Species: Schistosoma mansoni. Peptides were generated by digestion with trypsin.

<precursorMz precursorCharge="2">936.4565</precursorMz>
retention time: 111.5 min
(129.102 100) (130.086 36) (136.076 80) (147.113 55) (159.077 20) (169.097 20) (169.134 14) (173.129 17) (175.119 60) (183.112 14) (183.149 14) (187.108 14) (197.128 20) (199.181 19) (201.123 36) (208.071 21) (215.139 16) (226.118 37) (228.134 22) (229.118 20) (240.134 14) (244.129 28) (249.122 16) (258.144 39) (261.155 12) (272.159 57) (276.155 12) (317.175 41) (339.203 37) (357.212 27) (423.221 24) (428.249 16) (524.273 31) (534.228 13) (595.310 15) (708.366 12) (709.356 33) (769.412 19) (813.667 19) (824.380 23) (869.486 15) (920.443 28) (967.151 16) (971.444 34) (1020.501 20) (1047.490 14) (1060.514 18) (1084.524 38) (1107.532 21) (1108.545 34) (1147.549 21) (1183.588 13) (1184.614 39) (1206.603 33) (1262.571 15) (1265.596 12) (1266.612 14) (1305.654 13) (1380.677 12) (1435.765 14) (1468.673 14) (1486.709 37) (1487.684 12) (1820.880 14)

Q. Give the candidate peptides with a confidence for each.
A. DKLANM(+15.99)VLFDNATFEK (90%)

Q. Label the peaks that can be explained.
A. {"147.113": "y1", "276.155": "y2", "423.221": "y3", "524.273": "y4", "595.310": "y5", "709.356": "y6", "824.380": "y7", "971.444": "y8", "1084.524": "y9", "1183.588": "y10", "244.129": "b2", "357.212": "b3", "428.249": "b4", "129.102": "y1-H2O", "130.086": "y1-NH3", "258.144": "y2-H2O", "1380.677": "y12-CH4SO", "226.118": "b2-H2O", "339.203": "b3-H2O"}

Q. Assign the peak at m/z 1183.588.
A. The peak at m/z 1183.588 is the ion y10, which here means the last 10 residues (VLFDNATFEK), charge 1+.

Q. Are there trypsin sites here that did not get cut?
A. Count: 1. Location: after K2.

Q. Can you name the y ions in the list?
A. y1, y2, y3, y4, y5, y6, y7, y8, y9 and y10.

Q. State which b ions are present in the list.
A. b2, b3 and b4.